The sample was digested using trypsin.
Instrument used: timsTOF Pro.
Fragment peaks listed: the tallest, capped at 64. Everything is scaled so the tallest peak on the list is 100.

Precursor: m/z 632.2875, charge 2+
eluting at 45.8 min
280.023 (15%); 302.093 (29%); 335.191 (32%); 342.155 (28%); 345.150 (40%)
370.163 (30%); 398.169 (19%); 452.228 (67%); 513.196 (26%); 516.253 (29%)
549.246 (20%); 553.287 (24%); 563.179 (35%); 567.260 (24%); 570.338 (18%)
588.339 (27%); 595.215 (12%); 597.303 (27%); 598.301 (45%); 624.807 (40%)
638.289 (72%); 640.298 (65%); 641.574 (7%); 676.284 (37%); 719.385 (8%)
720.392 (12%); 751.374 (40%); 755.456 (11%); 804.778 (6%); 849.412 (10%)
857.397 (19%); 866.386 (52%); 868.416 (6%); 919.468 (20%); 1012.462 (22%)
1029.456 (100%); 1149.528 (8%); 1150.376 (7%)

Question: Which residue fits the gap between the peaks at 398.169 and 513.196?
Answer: The observed gap, 115.027, agrees with the residue mass of aspartate (D), 115.027.

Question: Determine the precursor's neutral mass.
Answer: It comes to 1262.560 Da, via (m/z − 1.00728) × 2.

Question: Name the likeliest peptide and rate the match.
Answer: AYYDLADYNR (99%)

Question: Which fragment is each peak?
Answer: b3+ (398.169), y3+ (452.228), b4+ (513.196), y4-H2O+ (549.246), y4+ (567.260), y5+ (638.289), y6+ (751.374), y7+ (866.386), y8+ (1029.456)

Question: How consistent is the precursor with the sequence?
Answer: A theoretical m/z of 632.2857 puts the error at +2.9 ppm.

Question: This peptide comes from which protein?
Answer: DUF6377 domain-containing protein (BKM63_21200, A0A1J7BMT9), residues 151 to 160; number of other genes with the same peptide: 1.

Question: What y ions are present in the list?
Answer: y3, y4, y5, y6, y7 and y8.

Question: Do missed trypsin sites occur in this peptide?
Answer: No site was missed.